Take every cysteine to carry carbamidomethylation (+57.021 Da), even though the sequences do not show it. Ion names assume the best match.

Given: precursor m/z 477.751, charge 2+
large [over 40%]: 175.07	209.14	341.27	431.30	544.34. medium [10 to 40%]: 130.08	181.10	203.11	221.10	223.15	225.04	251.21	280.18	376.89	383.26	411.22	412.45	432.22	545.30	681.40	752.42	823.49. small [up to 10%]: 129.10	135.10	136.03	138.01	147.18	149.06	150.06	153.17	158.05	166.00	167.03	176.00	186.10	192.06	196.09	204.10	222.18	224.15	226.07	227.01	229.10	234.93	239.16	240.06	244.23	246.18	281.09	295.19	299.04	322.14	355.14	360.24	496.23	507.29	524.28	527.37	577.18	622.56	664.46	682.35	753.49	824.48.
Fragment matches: 360.24 y3; 431.30 y4; 544.34 y5; 681.40 y6; 341.27 y6^2+; 752.42 y7; 376.89 y7^2+; 823.49 y8; 203.11 b2; 411.22 b4; 524.28 b5; 158.05 y1-NH3; 229.10 y2-NH3; 527.37 y5-NH3; 664.46 y6-NH3; 383.26 a4; 175.07 a2 or y1; 432.22 y4 M+1; 545.30 y5 M+1; 682.35 y6 M+1; 753.49 y7 M+1; 824.48 y8 M+1
Possible identities:
1. MAAHIANAR (confidence 99%)
Modified residues: none | Formula: C39H67N15O11S | Calculated monoisotopic mass: 953.4865 Da | Share of listed intensity explained: 63% | Bonds covered: 6 of 8 | From protein: O-acetylhomoserine/O-acetylserine sulfhydrylase (MSMEI_0232, I7FCS7) | Residues: 294-302 | Species: Mycolicibacterium smegmatis

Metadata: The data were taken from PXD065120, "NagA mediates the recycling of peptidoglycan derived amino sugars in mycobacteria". The sample material stems from Mycolicibacterium smegmatis. The sample: material: whole cells; medium: Middlebrook 7H9; time: mid-exponential phase (OD600 0.8); genotype: wild type. Protease used: trypsin. Spectra were acquired on Orbitrap Fusion. Fragment tolerance: 0.5 m/z.